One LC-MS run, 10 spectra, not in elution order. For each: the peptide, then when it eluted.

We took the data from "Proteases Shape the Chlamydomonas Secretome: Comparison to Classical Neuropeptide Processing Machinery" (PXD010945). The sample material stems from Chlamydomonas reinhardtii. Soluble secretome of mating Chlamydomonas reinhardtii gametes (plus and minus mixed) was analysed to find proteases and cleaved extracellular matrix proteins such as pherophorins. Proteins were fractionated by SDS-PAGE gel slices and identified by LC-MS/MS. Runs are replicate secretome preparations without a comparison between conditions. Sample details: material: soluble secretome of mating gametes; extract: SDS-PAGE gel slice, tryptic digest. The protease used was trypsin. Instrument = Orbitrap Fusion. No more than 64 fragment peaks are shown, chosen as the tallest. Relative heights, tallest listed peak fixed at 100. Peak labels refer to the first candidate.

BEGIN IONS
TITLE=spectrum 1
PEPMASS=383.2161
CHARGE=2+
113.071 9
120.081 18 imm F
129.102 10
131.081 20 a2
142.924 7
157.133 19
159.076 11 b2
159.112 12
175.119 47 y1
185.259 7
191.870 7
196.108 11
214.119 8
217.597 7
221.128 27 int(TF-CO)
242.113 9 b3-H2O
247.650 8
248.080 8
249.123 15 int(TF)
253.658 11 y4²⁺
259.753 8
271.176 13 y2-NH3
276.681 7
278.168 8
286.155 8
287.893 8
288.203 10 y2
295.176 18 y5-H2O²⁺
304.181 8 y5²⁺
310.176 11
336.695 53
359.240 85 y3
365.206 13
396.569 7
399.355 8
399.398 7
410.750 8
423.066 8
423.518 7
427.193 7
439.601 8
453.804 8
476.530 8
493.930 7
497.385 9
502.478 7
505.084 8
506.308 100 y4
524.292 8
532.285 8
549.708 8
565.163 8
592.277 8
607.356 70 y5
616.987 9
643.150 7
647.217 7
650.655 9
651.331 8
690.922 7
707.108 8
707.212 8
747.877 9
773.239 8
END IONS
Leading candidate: GTTFAIR (high, 98%)
Retention time: 49.9 min

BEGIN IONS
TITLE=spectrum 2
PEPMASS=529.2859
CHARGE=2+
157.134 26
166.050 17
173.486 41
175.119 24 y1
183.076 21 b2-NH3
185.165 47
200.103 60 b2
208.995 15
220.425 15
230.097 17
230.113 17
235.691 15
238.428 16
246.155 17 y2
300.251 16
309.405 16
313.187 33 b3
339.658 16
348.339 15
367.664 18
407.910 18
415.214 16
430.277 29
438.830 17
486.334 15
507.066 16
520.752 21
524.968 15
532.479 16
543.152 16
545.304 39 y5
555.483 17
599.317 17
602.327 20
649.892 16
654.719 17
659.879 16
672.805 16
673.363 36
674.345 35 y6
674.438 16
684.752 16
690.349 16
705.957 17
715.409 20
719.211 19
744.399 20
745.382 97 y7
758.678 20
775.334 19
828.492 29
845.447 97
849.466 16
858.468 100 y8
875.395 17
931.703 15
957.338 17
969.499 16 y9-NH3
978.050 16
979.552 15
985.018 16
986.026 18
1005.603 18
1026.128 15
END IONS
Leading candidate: AQLAEAVEAR (high, 99%)
Retention time: 44.7 min

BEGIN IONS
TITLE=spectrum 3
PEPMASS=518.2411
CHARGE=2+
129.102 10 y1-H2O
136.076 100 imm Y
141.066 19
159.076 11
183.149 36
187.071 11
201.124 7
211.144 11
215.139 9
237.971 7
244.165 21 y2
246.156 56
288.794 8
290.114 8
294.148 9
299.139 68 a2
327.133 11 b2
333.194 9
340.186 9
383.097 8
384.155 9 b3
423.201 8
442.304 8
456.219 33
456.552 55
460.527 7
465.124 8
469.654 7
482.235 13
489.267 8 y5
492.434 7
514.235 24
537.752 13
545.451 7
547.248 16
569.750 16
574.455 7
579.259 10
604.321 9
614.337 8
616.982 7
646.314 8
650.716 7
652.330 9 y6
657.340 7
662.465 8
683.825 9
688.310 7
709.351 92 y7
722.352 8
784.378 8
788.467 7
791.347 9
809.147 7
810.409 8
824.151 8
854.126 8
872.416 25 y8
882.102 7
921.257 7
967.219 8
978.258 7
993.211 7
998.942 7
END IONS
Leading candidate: YYGYSASPK (high, 99%)
Retention time: 38.4 min

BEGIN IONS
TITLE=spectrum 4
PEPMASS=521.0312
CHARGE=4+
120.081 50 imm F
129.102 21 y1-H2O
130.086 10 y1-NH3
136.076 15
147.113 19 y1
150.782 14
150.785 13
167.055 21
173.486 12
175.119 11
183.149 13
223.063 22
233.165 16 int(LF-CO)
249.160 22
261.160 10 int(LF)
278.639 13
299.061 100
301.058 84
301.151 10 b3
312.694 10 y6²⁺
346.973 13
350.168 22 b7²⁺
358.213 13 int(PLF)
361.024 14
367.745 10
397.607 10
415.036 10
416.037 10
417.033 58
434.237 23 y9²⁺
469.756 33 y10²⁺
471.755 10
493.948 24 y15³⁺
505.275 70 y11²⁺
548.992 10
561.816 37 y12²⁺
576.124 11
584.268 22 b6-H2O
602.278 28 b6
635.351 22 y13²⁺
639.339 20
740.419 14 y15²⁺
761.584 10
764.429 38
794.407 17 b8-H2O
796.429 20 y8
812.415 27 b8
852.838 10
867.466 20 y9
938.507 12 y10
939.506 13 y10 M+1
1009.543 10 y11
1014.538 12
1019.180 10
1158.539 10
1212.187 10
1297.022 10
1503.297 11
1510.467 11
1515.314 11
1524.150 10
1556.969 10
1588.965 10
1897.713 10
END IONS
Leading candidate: GKDEATPLFLAAAGDHAAVVK (high, 99%)
Retention time: 84.6 min

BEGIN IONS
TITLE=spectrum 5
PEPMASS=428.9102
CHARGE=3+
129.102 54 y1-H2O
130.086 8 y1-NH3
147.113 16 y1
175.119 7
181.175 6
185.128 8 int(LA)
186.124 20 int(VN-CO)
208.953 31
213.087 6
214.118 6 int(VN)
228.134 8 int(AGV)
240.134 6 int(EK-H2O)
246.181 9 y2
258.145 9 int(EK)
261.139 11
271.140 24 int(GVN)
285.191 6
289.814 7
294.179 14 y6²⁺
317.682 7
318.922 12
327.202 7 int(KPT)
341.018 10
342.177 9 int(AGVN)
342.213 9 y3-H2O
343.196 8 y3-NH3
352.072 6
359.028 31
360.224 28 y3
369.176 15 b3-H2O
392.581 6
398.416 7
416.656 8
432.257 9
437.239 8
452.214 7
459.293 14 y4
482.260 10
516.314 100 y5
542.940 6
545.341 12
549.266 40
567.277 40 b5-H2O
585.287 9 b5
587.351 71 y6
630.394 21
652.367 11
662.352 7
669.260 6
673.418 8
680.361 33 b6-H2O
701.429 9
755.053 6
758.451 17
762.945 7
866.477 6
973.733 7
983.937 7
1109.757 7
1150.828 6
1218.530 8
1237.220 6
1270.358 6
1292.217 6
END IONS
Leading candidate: EEKPTLAGVNVK (high, 98%)
Retention time: 48.2 min

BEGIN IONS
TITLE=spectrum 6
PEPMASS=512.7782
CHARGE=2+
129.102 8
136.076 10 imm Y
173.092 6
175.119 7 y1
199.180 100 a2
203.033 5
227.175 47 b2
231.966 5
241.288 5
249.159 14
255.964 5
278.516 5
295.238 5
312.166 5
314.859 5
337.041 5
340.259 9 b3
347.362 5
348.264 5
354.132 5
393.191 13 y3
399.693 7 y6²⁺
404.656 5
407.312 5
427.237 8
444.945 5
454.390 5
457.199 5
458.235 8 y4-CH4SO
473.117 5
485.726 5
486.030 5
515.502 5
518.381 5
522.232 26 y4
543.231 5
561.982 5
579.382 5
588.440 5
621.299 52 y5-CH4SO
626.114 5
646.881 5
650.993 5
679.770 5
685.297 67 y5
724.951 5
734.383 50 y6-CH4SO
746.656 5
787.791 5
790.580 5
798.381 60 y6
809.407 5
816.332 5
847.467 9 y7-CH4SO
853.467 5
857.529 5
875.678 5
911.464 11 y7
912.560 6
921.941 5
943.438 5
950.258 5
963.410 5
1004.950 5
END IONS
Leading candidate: LLIYEAM(+15.99)R (high, 99%)
Retention time: 63.6 min

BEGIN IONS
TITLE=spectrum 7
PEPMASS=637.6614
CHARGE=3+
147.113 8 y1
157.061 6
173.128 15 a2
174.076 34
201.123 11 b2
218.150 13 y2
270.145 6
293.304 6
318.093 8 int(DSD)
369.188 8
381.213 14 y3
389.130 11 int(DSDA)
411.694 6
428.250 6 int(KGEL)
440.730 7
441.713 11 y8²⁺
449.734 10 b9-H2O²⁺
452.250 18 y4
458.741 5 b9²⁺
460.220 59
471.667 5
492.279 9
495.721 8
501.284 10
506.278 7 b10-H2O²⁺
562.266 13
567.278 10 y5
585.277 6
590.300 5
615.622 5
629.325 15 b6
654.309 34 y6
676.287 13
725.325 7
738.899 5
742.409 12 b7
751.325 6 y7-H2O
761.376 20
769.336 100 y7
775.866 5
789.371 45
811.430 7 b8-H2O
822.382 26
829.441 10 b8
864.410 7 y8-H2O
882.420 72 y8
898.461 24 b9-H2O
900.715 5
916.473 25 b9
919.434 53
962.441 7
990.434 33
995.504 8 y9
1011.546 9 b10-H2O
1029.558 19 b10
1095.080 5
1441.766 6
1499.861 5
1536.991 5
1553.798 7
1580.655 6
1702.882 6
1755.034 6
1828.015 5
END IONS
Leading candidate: LSNKGELSSLLDSDAYAK (high, 99%)
Retention time: 85.2 min

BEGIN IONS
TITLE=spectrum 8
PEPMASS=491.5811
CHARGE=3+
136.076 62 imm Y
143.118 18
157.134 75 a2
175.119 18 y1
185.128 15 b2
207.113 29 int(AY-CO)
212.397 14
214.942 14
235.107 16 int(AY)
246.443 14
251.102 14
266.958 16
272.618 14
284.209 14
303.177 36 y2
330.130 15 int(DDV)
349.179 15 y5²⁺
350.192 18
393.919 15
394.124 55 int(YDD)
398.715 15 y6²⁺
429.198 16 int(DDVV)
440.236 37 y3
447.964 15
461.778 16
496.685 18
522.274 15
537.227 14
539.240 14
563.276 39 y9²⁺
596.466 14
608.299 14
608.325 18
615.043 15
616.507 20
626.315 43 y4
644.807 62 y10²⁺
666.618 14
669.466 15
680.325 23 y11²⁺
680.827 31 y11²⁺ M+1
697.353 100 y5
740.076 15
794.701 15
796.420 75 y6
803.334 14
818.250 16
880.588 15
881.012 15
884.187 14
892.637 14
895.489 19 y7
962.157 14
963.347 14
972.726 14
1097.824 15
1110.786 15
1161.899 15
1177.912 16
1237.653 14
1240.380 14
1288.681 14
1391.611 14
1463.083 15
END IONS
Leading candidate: LAYDDVVAWHQR (high, 99%)
Retention time: 74.4 min

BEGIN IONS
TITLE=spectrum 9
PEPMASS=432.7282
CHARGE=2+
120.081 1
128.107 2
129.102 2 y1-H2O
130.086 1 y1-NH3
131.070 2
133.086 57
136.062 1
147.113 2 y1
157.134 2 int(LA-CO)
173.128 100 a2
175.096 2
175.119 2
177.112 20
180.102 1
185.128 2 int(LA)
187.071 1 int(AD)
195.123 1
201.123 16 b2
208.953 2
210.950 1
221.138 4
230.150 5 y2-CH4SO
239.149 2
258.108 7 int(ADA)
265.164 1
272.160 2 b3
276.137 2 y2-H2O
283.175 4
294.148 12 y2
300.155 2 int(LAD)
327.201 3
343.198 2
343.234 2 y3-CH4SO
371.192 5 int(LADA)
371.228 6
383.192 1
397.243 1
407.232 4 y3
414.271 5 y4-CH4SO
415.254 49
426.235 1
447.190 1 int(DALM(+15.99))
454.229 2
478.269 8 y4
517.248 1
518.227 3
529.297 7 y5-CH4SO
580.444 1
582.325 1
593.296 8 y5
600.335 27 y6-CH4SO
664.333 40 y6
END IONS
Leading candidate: SLADALM(+15.99)K (high, 99%)
Retention time: 52.5 min

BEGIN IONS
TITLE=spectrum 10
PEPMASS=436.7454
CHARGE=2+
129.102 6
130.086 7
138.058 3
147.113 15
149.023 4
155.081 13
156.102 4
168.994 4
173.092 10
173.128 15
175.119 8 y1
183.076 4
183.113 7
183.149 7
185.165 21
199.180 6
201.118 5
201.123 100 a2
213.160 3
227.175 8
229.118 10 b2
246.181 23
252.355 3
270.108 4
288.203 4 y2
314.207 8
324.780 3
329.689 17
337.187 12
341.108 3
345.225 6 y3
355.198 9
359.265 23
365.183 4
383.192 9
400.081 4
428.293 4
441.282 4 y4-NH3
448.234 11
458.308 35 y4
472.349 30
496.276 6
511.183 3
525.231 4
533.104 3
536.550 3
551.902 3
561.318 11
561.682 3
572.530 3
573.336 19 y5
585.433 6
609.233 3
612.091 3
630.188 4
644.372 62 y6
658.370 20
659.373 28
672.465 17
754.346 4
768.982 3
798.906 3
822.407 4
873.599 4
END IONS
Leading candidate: DIADLGLR (high, 99%)
Probably co-isolated: EASLLLVK [z=2] - y1 147.113, y2 246.181, y3 359.265, y4 472.349, y5 585.433, y6 672.465
Retention time: 73.6 min